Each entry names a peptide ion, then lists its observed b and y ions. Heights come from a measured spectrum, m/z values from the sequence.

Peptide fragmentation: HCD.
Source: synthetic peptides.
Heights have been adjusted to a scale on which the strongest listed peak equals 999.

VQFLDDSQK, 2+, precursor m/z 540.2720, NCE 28
[147.113,20] y(1)
[228.134,460] b(2)
[275.171,20] y(2)
[353.174,10] y(6)^2+
[362.203,60] y(3)
[375.203,70] b(3)
[426.709,10] y(7)^2+
[477.230,60] y(4)
[490.738,30] y(8)^2+
[592.257,140] y(5)
[705.341,210] y(6)
[852.410,999] y(7)
[980.468,30] y(8)

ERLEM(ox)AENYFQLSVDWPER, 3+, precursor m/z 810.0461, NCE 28
[175.119,91] y(1)
[401.214,400] y(3)
[438.200,18] b(7)^2+
[495.221,145] b(8)^2+
[501.256,18] y(8)^2+
[528.278,36] b(4)
[565.285,18] y(9)^2+
[576.753,490] b(9)^2+
[587.294,636] y(4)
[650.287,145] b(10)^2+
[675.313,73] b(5)
[702.321,545] y(5)
[714.317,200] b(11)^2+
[746.350,145] b(6)
[770.859,200] b(12)^2+
[801.389,454] y(6)
[814.375,73] b(13)^2+
[875.393,145] b(7)
[888.421,999] y(7)
[989.436,345] b(8)
[1001.505,599] y(8)
[1129.564,291] y(9)
[1152.499,454] b(9)
[1276.632,91] y(10)
[1299.567,182] b(10)
[1427.626,91] b(11)

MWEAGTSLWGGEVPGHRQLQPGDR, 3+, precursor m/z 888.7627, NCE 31
[175.119,999] y(1)
[318.127,999] b(2)
[444.220,361] y(4)
[447.170,472] b(3)
[485.265,28] y(8)^2+
[553.794,55] y(9)^2+
[572.279,69] y(5)
[575.228,42] b(5)
[630.831,486] y(11)^2+
[676.276,42] b(6)
[680.366,305] y(12)^2+
[685.363,55] y(6)
[744.887,55] y(13)^2+
[773.398,180] y(14)^2+
[801.908,777] y(15)^2+
[813.421,97] y(7)
[894.948,833] y(16)^2+
[951.490,333] y(17)^2+
[995.006,513] y(18)^2+
[1045.530,222] y(19)^2+
[1047.005,125] b(19)^2+
[1074.041,569] y(20)^2+
[1109.559,611] y(21)^2+
[1111.034,333] b(20)^2+
[1174.081,458] y(22)^2+
[1260.656,55] y(11)
[1267.120,55] y(23)^2+

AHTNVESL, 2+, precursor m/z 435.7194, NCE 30
[110.071,60] immonium H
[132.102,599] y(1)
[209.103,220] b(2)
[219.134,999] y(2)
[310.151,100] b(3)
[326.656,40] b(6)^2+
[348.177,30] y(3)
[370.172,50] b(7)^2+
[424.194,200] b(4)
[523.262,619] b(5)
[561.288,400] y(5)
[652.305,609] b(6)
[662.336,80] y(6)
[739.337,190] b(7)

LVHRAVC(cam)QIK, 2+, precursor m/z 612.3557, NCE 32
[147.113,340] y(1)
[213.160,60] b(2)
[260.197,260] y(2)
[350.219,60] b(3)
[388.255,40] y(3)
[418.732,190] b(7)^2+
[437.750,90] y(7)^2+
[482.761,999] b(8)^2+
[506.279,320] y(8)^2+
[539.303,190] b(9)^2+
[548.286,180] y(4)
[555.814,120] y(9)^2+
[577.357,50] b(5)
[676.425,200] b(6)
[718.392,70] y(6)
[836.456,170] b(7)
[874.493,70] y(7)
[964.515,589] b(8)
[1011.552,150] y(8)
[1077.599,250] b(9)

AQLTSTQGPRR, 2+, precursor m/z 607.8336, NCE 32
[175.119,380] y(1)
[200.103,999] b(2)
[313.187,230] b(3)
[357.704,30] y(6)^2+
[401.220,60] y(7)^2+
[414.235,100] b(4)
[428.273,40] y(3)
[451.744,150] y(8)^2+
[485.294,90] y(4)
[508.286,230] y(9)^2+
[572.315,140] y(10)^2+
[613.353,50] y(5)
[714.401,70] y(6)
[801.433,120] y(7)
[902.480,220] y(8)
[1015.564,120] y(9)
[1040.548,250] b(10)

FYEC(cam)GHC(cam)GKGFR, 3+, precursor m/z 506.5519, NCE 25
[175.119,10] y(1)
[311.139,120] b(2)
[362.682,20] y(6)^2+
[379.209,30] y(3)
[431.211,40] y(7)^2+
[440.182,20] b(3)
[459.722,80] y(8)^2+
[539.737,310] y(9)^2+
[564.325,20] y(5)
[604.258,999] y(10)^2+
[685.790,500] y(11)^2+
[724.356,30] y(6)
[918.436,20] y(8)

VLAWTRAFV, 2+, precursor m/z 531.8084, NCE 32
[118.086,20] y(1)
[213.160,350] b(2)
[265.155,20] y(2)
[284.197,60] b(3)
[390.214,20] y(6)^2+
[492.293,40] y(4)
[593.341,230] y(5)
[727.425,20] b(6)
[779.420,360] y(6)
[798.462,30] b(7)
[850.457,999] y(7)
[945.531,20] b(8)
[963.541,130] y(8)

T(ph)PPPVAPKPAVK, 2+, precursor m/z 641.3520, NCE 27
[147.113,50] y(1)
[246.181,10] y(2)
[279.074,10] b(2)
[414.271,50] y(4)
[453.792,60] y(9)^2+
[502.319,470] y(10)^2+
[550.845,999] y(11)^2+
[572.248,20] b(5)
[639.419,80] y(6)
[710.456,70] y(7)
[809.524,10] y(8)
[906.577,490] y(9)
[1003.630,290] y(10)
[1135.591,30] b(11)